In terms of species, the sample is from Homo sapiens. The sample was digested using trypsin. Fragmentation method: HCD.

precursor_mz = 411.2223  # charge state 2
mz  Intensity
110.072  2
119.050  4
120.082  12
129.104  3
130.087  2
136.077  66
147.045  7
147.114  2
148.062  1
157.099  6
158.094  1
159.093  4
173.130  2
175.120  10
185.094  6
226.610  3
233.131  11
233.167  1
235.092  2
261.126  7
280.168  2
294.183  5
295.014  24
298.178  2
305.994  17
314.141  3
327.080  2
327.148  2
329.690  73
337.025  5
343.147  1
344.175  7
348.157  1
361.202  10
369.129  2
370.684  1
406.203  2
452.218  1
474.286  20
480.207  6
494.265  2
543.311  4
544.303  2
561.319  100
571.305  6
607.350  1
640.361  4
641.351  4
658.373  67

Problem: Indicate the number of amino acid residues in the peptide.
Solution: It has 6 residues.

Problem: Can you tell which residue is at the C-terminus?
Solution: That is arginine (R).

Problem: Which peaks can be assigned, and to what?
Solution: 175.120 -> y1 | 361.202 -> y2 | 474.286 -> y3 | 561.319 -> y4 | 658.373 -> y5 | 329.690 -> y5^2 | 261.126 -> b2 | 348.157 -> b3 | 158.094 -> y1-17 | 344.175 -> y2-17 | 543.311 -> y4-18 | 640.361 -> y5-18 | 641.351 -> y5-17 | 233.131 -> a2 | 157.099 -> internal PS-28 | 185.094 -> internal PS | 280.168 -> internal PSL-18 | 298.178 -> internal PSL | 136.077 -> imm Y | 159.093 -> imm W

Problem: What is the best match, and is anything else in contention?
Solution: YPSLWR
Estimated confidence: secure, 99%

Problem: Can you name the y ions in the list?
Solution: y1, y2, y3, y4 and y5.

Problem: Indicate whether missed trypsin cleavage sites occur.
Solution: Zero.

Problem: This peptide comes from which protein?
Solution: SWI/SNF-related matrix-associated actin-dependent regulator of chromatin subfamily B member 1 (SMARCB1, Q12824), residues 47 to 52.